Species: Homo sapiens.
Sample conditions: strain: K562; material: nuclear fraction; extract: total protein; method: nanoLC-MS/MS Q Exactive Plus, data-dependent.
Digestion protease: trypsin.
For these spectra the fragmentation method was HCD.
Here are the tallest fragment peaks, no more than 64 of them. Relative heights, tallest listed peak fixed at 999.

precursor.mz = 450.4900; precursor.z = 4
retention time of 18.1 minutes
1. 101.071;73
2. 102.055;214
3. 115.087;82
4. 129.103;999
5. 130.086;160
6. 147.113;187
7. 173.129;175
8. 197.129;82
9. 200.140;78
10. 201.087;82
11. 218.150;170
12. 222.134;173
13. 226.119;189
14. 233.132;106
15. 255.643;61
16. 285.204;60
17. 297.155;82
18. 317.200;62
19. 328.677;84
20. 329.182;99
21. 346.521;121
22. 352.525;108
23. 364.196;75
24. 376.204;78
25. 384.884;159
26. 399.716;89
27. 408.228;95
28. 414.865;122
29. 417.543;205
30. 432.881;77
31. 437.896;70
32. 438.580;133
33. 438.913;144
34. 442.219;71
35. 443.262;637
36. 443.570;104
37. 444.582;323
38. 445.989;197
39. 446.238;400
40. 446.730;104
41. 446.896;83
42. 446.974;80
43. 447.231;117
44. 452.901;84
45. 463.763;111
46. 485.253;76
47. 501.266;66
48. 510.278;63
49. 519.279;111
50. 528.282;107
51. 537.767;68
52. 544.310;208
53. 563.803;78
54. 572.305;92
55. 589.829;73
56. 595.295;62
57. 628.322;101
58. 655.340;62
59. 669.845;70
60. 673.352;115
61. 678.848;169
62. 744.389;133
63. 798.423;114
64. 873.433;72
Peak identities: y1+ 147.11, y2+ 218.15, y4+ 443.26, y4++ 222.13, y5+ 544.31, y6+ 673.35, y7+ 744.39, y8+ 873.43, y9++ 501.27, y11++ 572.31, b2+ 285.20, b5++ 328.68, b6++ 364.20, b7+ 798.42, b7++ 399.72, b8++ 463.76, b9++ 528.28, b9+++ 352.53, b10++ 563.80, b10+++ 376.20, b11++ 628.32, b12++ 678.85, b12+++ 452.90, b13+++ 485.25, y1-H2O+ 129.10, y1-NH3+ 130.09, y2-H2O+ 200.14, y3-NH3+ 329.18, y6-H2O+ 655.34, b4-NH3+ 510.28, b4-NH3++ 255.64, b9-H2O++ 519.28, b12-H2O++ 669.85, precursor-H2O++++ 445.99, precursor-NH3++++ 446.24, internal EA 201.09, internal PQ 226.12, internal PQA 297.16, immonium Q 101.07, immonium E 102.06
Best hit: RKQNEAAKEAETPQAK, probability 99%
Modified residues: none
Molecular formula: C74H127N25O27
Precursor mass error: -1.3 ppm
Cleavages seen: 12 of 15
Source protein: Nucleolar and coiled-body phosphoprotein 1 (NOLC1, Q14978)
Position in protein: 586-601
Species: Homo sapiens
Neutral mass: 1797.931 Da
Stretches of unproven order: R1-K2, Q3-E5